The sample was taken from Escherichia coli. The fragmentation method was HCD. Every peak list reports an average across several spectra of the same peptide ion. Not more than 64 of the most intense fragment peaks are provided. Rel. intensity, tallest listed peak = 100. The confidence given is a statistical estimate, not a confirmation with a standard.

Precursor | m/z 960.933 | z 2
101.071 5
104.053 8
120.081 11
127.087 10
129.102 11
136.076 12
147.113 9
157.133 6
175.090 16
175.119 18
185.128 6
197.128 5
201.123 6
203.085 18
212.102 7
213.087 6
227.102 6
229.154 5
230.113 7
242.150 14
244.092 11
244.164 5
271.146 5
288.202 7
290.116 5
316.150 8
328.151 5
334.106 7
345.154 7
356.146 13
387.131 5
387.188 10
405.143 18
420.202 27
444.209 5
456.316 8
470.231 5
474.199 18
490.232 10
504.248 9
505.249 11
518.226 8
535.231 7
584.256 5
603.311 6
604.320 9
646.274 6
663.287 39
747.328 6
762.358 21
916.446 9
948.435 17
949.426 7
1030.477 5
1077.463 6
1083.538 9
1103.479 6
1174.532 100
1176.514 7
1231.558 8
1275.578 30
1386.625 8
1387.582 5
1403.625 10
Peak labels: 175.119 (y1 +R), 420.202 (y3 +C[Propionamide]A), 535.231 (y4 +D), 663.287 (y6 +GA), 762.358 (y7 +V), 948.435 (y8 +W), 1077.463 (y9 +E), 1174.532 (y10 +P), 1275.578 (y11 +T), 1403.625 (y12 +Q), 203.085 (b2 +AM), 290.116 (b3 +S), 405.143 (b4 +D), 518.226 (b5 +L), 646.274 (b6 +Q), 747.328 (b7 +T), 1386.625 (b13), 387.131 (b4-H2O), 175.090 (a2), 490.232 (a5), 212.102 (int QT-H2O), 227.102 (int PE), 230.113 (int QT), 242.150 (int LQ), 244.092 (int GAD), 316.150 (int SDL), 328.151 (int TPE), 334.106 (int MSD), 444.209 (int SDLQ), 101.071 (Imm-Q), 104.053 (Imm-M), 949.426 (y8 isotope)
What it could be: {"AMSDLQTPEWVGADC[Propionamide]AR": "99%"}
Elemental formula: C80H125N23O28S2
Share of listed intensity explained: 65%
Backbone bonds with an ion: 13 of 16
From protein: Metalloprotease PmbA (pmbA, P0AFK0)
Location: 212-228
Order not shown by the fragments: A1-M2, G12-A13, C15-A16